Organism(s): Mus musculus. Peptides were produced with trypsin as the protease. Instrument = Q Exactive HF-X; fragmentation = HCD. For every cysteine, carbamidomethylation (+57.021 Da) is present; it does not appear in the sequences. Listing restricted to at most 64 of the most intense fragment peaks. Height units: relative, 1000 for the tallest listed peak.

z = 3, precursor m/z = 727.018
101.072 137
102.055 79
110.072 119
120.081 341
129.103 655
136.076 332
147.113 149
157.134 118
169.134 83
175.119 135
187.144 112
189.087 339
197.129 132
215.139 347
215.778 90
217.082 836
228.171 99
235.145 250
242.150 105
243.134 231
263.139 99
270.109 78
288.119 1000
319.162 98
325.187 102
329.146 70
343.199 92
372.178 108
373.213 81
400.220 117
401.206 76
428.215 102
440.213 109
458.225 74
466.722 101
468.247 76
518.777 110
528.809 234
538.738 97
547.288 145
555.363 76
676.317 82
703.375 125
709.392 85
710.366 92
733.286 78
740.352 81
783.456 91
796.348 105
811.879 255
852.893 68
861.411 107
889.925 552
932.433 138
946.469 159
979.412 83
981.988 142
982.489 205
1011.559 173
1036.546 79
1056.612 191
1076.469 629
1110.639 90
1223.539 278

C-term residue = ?
K (lysine).

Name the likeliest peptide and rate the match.
SEALGVGDVKFPSEMNAQGDK (prob. 99%)

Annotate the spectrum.
imm Q (101.072), imm E (102.055), imm F (120.081), y1-H2O+ (129.103), y1+ (147.113), a2+ (189.087), b2+ (217.082), internal VK (228.171), internal ALG (242.150), b3-H2O+ (270.109), b3+ (288.119), y3+ (319.162), internal GVGD (329.146), internal DVK (343.199), internal GDVK (400.220), b4+ (401.206), b5-H2O+ (440.213), b5+ (458.225), y10++ (538.738), y12++ (676.317), y15++ (811.879), y16-NH3++ (852.893), y16++ (861.411), y17++ (889.925), y18++ (946.469), y9+ (979.412), y19++ (981.988), y19++ isotope (982.489), y10+ (1076.469), y11+ (1223.539)

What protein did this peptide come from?
Testin (Tes, P47226), residues 189 to 209.

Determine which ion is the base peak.
m/z 288.119: b3+, the first 3 residues (SEA), charge 1+.